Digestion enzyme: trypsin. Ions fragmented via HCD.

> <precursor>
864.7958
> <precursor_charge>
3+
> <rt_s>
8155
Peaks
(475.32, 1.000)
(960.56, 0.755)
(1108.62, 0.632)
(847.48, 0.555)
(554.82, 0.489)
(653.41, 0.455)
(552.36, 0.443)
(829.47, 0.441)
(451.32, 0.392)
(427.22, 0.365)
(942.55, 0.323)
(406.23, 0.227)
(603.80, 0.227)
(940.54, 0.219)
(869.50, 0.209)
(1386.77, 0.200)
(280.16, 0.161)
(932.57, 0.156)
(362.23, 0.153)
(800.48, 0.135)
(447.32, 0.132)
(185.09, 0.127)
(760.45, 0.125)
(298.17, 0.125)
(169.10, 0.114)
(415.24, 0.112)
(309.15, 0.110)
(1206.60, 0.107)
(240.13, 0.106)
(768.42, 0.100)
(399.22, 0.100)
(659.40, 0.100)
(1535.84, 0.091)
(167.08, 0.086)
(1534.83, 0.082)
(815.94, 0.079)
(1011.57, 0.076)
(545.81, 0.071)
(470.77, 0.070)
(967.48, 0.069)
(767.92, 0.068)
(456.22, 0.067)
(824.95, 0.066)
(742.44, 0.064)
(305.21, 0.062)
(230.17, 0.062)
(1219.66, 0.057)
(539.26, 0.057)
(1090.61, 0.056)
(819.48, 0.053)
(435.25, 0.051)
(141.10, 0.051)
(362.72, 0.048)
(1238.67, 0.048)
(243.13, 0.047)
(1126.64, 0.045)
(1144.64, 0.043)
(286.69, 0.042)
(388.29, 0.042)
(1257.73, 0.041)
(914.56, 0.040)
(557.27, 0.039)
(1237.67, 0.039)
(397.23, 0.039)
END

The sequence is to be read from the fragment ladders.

The 3+ precursor ion, m/z 864.7958, has neutral mass 2591.366 Da.

For the y series, read from the C-terminus and start from water plus a proton (19.018):
y1 451.32: +432.30 = K(+304.21)
y2 552.36: +101.04 = T
y3 653.41: +101.05 = T
y4 800.48: +147.07 = F
y5 967.48: +167.00 = S(+79.97)
y? 1206.60: +239.12 = a gap that this step does not resolve
Delta mass, final y ion to intact peptide (MH+): 1385.77 = a gap that this step does not resolve

b-ion ladder, read starting at the N-terminus, from a single proton (1.007):
b1 362.23: +361.22 = G with the terminal +304.21
b2 475.32: +113.09 = L/I
b4 659.40: +184.08 = possibly P + S (order not shown)
b5 760.45: +101.05 = T
b6 847.48: +87.03 = S
b7 960.56: +113.08 = L/I
b9 1144.64: +184.08 = possibly P + S (order not shown)
b10 1257.73: +113.09 = L/I
b11 1386.77: +129.04 = E

So far the sequence reads [+304.2071]-GL{184.08}TSL{184.08}LE{239.12}S[+79.9663]FTTK[+304.2071], with masses in place of the unread parts. Any L could be I.

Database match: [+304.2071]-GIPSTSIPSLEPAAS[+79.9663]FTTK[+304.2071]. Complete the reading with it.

PS weighs 184.085, for the gap of 184.08.
PS weighs 184.085, for the gap of 184.08.
PAA weighs 239.127, for the gap of 239.12.
The peptide's calculated mass is 2591.374 Da.

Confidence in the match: 99%
Annotated peaks: 475.32 (b2); 960.56 (b7); 1108.62 (y8-H3PO4); 847.48 (b6); 554.82 (y8-H3PO4^2+); 653.41 (y3); 552.36 (y2); 829.47 (b6-H2O); 451.32 (y1); 427.22 (PSLE internal); 942.55 (b7-H2O); 603.80 (y8^2+); 940.54 (y6-H3PO4); 869.50 (y5-H3PO4); 1386.77 (b11); 280.16 (IPS-H2O internal); 932.57 (a7); 362.23 (b1); 800.48 (y4); 447.32 (a2); 185.09 (PS internal); 760.45 (b5); 298.17 (IPS internal); 169.10 (PA internal); 1206.60 (y8); 240.13 (PAA internal); 768.42 (y12-H3PO4^2+ isotope); 399.22 (IPST internal); 659.40 (b4); 1535.84 (y12-H3PO4 isotope); 167.08 (PS-H2O internal); 1534.83 (y12-H3PO4); 1011.57 (y7-H3PO4); 470.77 (y6-H3PO4^2+); 967.48 (y5); 767.92 (y12-H3PO4^2+); 742.44 (b5-H2O); 305.21 (tag ion); 819.48 (a6); 435.25 (y5-H3PO4^2+); 141.10 (PA-CO internal); 1238.67 (y9-H3PO4 isotope); 243.13 (LE internal); 1126.64 (b9-H2O); 1144.64 (b9); 1257.73 (b10); 1237.67 (y9-H3PO4)